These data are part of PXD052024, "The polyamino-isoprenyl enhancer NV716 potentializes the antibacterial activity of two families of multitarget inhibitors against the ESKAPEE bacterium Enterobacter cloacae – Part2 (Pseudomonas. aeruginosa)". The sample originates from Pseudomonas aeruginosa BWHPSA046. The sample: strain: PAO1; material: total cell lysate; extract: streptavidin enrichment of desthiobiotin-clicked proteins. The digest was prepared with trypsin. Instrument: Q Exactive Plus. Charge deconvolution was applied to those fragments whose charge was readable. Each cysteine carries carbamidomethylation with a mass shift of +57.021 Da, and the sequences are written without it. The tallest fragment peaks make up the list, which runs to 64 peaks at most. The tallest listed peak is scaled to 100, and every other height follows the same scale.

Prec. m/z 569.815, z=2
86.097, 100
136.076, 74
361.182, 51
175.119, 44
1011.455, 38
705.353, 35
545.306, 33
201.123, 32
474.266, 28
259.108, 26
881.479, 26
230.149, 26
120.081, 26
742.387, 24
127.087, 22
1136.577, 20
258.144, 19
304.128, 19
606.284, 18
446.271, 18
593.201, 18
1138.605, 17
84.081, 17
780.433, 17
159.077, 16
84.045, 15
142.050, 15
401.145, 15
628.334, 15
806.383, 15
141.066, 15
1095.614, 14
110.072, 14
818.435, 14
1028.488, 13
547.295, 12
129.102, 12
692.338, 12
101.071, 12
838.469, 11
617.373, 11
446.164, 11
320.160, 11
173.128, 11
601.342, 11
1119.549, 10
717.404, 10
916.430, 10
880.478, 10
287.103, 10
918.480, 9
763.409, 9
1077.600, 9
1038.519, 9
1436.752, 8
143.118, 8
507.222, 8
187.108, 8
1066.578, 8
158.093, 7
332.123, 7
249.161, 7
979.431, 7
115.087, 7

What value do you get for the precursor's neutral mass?
The m/z less the proton mass (1.00728), all multiplied by 2, is 1137.615 Da.

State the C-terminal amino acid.
R, arginine.

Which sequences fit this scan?
SGLTYK[+43.0058]ASLR - 90%

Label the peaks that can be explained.
- 86.097: L/I immonium
- 136.076: Y immonium
- 175.119: y1+
- 881.479: y7+
- 230.149: a3+
- 258.144: b3+
- 446.271: y4+
- 780.433: y6+
- 617.373: y5+
- 763.409: y6-NH3+
- 158.093: y1-NH3+